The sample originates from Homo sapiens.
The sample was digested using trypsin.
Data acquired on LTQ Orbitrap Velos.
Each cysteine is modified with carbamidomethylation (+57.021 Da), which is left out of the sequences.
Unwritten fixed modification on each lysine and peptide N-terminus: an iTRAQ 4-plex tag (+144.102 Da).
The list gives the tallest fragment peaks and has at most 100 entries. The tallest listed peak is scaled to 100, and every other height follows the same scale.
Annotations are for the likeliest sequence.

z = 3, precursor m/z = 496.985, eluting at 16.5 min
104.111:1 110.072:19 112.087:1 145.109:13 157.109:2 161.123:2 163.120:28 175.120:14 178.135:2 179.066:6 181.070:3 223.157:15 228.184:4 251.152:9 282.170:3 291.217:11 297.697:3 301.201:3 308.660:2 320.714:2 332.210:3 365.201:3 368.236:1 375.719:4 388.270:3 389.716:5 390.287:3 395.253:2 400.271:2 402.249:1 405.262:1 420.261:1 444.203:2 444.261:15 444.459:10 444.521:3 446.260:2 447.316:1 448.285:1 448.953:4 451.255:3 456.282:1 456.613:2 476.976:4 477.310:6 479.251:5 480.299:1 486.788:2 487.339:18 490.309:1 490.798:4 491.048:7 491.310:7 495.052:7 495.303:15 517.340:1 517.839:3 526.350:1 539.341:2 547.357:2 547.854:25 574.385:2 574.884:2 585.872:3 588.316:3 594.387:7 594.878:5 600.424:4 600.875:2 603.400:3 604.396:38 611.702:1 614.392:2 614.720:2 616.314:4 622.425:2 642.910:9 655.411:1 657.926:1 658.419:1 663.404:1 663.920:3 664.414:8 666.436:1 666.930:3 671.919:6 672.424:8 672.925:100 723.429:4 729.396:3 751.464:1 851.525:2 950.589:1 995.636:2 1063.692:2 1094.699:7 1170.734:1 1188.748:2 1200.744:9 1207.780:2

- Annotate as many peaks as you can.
  * 175.120 = y1
* 447.316 = y2
* 594.387 = y3
* 297.697 = y3(2+)
* 723.429 = y4
* 995.636 = y5
* 1094.699 = y6
* 547.854 = y6(2+)
* 1207.780 = y7
* 604.396 = y7(2+)
* 282.170 = b1
* 395.253 = b2
* 448.285 = b5(2+)
* 657.926 = b7(2+)
* 157.109 = y1-H2O
* 539.341 = y6-NH3(2+)
* 491.310 = precursor-NH3(3+)
* 110.072 = Imm-H
* 112.087 = Imm-R-NH3
* 145.109 = intact tag
* 658.419 = b7(2+) 13C

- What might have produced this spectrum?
  HIVKEFKR [very strong, 99%]

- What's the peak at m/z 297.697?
  Peak at m/z 297.697, assigned y3(2+): the last 3 residues (FKR), charge 2+.

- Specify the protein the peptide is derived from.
  Stress-70 protein, mitochondrial (HSPA9, P38646), residues 285 to 292.